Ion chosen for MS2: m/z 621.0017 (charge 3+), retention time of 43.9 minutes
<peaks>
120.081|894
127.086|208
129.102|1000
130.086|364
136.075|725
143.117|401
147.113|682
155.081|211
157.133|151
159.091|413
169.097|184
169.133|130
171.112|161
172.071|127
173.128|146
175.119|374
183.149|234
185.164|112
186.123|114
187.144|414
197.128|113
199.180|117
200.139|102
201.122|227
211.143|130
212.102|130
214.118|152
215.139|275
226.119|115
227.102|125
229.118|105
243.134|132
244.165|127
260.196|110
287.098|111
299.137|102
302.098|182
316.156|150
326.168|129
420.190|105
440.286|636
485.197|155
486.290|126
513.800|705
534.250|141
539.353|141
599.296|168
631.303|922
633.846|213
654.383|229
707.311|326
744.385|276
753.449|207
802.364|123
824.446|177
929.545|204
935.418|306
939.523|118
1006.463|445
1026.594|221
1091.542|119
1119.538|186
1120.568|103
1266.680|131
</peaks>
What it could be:
* VNGPNIETAARPYAFIK: good, 90%
Calculated monoisotopic mass: 1859.9894 Da | Share of listed intensity explained: 28%
Interpreted peaks:
y1-H2O	129.10
imm. F	120.08
imm. Y	136.08
y1	147.11
y1-NH3	130.09
y11 2+	633.85
y15 2+	824.45
b2	214.12
y11	1266.68
a2	186.12
y2	260.20

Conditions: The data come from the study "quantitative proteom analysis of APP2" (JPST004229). The biological source of the sample is Arabidopsis thaliana. Peptides were produced with trypsin as the protease. Instrument: Orbitrap Exploris 480, HCD.